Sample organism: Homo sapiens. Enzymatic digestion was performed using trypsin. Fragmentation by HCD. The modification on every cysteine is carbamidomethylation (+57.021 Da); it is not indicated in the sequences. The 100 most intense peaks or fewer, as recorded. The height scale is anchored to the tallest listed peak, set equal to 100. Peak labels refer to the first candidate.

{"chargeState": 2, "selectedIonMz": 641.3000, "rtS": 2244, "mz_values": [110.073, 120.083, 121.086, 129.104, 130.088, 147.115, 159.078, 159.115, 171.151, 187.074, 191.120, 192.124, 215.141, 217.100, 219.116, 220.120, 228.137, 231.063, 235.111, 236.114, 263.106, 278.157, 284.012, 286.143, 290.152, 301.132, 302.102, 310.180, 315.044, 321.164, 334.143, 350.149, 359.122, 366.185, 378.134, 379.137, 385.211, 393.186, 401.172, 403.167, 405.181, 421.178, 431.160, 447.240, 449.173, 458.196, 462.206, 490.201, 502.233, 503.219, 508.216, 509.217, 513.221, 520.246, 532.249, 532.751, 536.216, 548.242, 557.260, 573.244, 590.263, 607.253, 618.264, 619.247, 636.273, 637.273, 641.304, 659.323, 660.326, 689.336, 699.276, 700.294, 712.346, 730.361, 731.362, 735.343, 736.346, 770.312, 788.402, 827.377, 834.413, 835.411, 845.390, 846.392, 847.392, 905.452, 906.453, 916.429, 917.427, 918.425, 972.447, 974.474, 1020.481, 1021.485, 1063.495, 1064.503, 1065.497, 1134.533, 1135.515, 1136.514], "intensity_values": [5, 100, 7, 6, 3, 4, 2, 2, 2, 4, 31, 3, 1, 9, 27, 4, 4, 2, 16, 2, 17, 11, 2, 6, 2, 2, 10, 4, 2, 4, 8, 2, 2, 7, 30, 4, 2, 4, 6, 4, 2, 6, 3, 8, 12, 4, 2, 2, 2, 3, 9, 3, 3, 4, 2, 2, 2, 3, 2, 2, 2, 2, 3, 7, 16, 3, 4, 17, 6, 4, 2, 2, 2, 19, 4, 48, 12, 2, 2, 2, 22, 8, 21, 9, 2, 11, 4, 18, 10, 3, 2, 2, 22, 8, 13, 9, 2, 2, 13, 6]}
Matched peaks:
147.115 → y1 +K
310.180 → y2 +Y
447.240 → y3 +H
659.323 → y5 +PN[Deamidated]
730.361 → y6 +A
845.390 → y7 +D
916.429 → y8 +A
1063.495 → y9 +F
532.249 → y9^2
1134.533 → y10 +A
219.116 → b2 +FA
366.185 → b3 +F
129.104 → y1-18
130.088 → y1-17
827.377 → y7-18
191.120 → a2
641.304 → parent^2
159.078 → int. AD-28
187.074 → int. AD
290.152 → int. AFA
301.132 → int. HY
334.143 → int. FAD
350.149 → int. PN[Deamidated]H
405.181 → int. AFAD
110.073 → H immonium
120.083 → F immonium
121.086 → F immonium iso1
192.124 → a2 iso1
220.120 → b2 iso1
532.751 → y9^2 iso1
660.326 → y5 iso1
731.362 → y6 iso1
846.392 → y7 iso1
847.392 → y7 iso2
917.427 → y8 iso1
918.425 → y8 iso2
1064.503 → y9 iso1
1065.497 → y9 iso2
Putative IDs:
1. FAFADAPN[Deamidated]HYK, 90%
Modified residues: deamidation on N8
Chemical formula: C61H80N14O17
Matched intensity: 48%
From protein: TBC1 domain family member 22A (TBC1D22A, Q8WUA7)
Precursor neutral mass: 1280.585 Da
Order taken from the database: P7-N8